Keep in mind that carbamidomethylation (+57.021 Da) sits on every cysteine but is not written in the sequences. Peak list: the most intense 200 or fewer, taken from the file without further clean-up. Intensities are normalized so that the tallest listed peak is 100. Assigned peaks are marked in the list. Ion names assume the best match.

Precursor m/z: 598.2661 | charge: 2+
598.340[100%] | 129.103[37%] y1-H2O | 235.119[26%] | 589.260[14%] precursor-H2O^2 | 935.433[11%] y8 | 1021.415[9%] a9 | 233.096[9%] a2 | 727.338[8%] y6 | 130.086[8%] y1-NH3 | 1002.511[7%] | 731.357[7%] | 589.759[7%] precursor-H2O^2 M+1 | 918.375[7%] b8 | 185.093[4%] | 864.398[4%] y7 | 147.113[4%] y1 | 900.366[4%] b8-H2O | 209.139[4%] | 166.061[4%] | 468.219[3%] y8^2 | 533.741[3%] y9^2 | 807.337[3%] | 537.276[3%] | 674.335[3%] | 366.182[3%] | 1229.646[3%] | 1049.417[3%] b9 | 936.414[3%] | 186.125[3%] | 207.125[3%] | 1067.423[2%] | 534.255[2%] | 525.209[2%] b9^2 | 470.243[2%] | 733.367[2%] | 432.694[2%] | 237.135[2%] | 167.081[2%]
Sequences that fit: {"EMAHQELGMK with a sodium ion in place of a proton (+21.982 Da) (unlocalised)": 0.90}
Protein: Translation initiation factor IF-3 (infC, P0A3L0) | Protein's organism: Brucella abortus | Precursor neutral mass: 1194.518 Da

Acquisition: The origin of the sample is Brucella abortus. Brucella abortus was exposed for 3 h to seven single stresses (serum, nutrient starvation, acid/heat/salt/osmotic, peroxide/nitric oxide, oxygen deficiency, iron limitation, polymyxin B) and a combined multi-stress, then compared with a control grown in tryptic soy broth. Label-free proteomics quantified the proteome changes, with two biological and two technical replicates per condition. The digesting enzyme was trypsin. The spectra were recorded on Q Exactive.